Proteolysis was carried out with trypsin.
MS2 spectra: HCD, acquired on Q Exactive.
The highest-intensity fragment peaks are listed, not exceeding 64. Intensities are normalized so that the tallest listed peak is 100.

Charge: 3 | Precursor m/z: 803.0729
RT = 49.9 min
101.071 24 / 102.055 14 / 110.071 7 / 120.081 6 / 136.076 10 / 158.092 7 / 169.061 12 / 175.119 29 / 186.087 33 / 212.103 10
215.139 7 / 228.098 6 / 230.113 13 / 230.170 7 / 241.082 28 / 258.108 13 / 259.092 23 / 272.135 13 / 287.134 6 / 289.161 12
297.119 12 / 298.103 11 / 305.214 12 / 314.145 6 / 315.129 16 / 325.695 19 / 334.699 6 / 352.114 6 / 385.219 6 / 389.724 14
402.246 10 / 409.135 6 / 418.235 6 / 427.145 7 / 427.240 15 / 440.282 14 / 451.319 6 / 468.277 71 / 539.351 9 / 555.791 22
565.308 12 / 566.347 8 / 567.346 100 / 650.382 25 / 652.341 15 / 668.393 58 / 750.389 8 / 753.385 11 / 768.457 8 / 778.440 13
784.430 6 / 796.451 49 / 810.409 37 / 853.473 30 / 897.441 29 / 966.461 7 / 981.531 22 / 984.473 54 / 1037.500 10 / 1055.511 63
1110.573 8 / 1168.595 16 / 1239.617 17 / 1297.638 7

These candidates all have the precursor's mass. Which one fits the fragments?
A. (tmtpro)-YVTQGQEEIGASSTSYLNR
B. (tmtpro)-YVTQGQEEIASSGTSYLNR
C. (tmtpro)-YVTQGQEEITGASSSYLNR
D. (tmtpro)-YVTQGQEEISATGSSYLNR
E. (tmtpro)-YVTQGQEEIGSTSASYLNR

B
For the b and y ions, the match counts are 17 for A, 20 for B, 17 for C, 17 for D and 17 for E.

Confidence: 99%
Ions assigned:
m/z 175.119: y1
m/z 289.161: y2
m/z 402.246: y3
m/z 565.308: y4
m/z 652.341: y5
m/z 753.385: y6
m/z 810.409: y7
m/z 897.441: y8
m/z 984.473: y9
m/z 1055.511: y10
m/z 1168.595: y11
m/z 1297.638: y12
m/z 468.277: b1
m/z 567.346: b2
m/z 668.393: b3
m/z 796.451: b4
m/z 853.473: b5
m/z 981.531: b6
m/z 1110.573: b7
m/z 1239.617: b8
m/z 158.092: y1-NH3
m/z 272.135: y2-NH3
m/z 385.219: y3-NH3
m/z 966.461: y9-H2O
m/z 1037.500: y10-H2O
m/z 650.382: b3-H2O
m/z 778.440: b4-H2O
m/z 440.282: a1
m/z 539.351: a2
m/z 768.457: a4
m/z 186.087: int. QG
m/z 212.103: int. TQ-H2O
m/z 230.113: int. TQ
m/z 241.082: int. EE-H2O
m/z 258.108: int. QE
m/z 259.092: int. EE
m/z 287.134: int. TQG
m/z 297.119: int. GQE-H2O
m/z 314.145: int. QGQ
m/z 315.129: int. GQE
m/z 101.071: Imm-Q
m/z 102.055: Imm-E
m/z 136.076: Imm-Y
m/z 305.214: whole tag